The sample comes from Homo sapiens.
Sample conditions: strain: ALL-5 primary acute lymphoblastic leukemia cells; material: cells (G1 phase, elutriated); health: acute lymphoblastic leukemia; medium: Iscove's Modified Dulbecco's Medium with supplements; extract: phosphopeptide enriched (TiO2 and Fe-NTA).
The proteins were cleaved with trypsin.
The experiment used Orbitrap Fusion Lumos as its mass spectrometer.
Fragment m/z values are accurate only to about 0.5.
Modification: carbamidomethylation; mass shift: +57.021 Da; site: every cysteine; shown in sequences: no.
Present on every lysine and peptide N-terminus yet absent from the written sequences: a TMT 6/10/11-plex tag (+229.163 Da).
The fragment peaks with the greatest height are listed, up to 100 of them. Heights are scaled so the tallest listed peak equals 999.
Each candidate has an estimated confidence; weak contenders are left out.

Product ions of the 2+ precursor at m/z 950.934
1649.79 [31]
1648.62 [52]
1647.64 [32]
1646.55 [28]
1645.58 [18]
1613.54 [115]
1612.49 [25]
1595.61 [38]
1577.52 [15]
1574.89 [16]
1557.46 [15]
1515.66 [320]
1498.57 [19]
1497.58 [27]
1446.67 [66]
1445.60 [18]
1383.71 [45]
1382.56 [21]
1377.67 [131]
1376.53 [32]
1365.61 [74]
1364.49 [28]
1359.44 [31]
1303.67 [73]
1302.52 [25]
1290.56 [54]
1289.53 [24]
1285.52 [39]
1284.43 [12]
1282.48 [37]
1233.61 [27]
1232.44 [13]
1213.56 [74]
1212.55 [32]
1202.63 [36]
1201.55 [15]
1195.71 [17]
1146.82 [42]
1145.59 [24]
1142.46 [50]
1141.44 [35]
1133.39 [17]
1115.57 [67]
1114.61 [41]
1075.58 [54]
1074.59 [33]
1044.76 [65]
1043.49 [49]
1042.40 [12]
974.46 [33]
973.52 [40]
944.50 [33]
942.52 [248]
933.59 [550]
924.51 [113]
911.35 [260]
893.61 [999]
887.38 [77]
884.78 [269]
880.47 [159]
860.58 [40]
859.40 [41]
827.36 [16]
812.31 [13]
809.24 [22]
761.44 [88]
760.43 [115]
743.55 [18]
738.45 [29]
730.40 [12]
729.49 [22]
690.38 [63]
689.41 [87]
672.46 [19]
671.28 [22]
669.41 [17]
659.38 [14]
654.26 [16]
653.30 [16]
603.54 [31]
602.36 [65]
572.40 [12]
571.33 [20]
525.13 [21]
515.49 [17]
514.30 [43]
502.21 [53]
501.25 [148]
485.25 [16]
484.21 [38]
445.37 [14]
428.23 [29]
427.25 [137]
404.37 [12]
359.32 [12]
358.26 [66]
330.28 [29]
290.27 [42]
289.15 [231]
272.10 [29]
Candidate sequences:
1) QS(ph)SGSATNVASTPDNR 0.70
2) QSS(ph)GSATNVASTPDNR 0.30
The doubt is over which residue is modified.
Protein: CLIP-associating protein 1 (CLASP1, Q7Z460)
Assignments, assuming the first: 911.35 [b7-NH3]; 289.15 [y2]; 501.25 [y4]; 427.25 [b2-H3PO4]; 760.43 [y7]; 689.41 [y6]; 358.26 [b1]; 602.36 [y5]; 502.21 [y4 13C]; 1043.49 [b9-H3PO4]; 1383.71 [b12-NH3]; 514.30 [b3-H3PO4]; 859.40 [y8]; 1114.61 [b10-H3PO4]; 973.52 [y9]; 484.21 [y4-NH3]; 1141.44 [b9]; 1074.59 [y10]; 944.50 [b8-H3PO4]; 1212.55 [b10]; 603.54 [y5 13C]; 428.23 [b2-H3PO4 13C]; 738.45 [b5-H2O]; 330.28 [a1]; 272.10 [y2-NH3]; 1497.58 [b13]; 1145.59 [y11]; 729.49 [b6-H3PO4]; 671.28 [y6-H2O]; 525.13 [b2]; 1382.56 [b12-H2O]; 571.33 [b4-H3PO4]; 1498.57 [b13 13C]; 515.49 [b3-H3PO4 13C]; 485.25 [y4-NH3 13C]; 827.36 [b6]; 1201.55 [b11-H3PO4]; 359.32 [b1 13C]; 730.40 [b6-H3PO4 13C]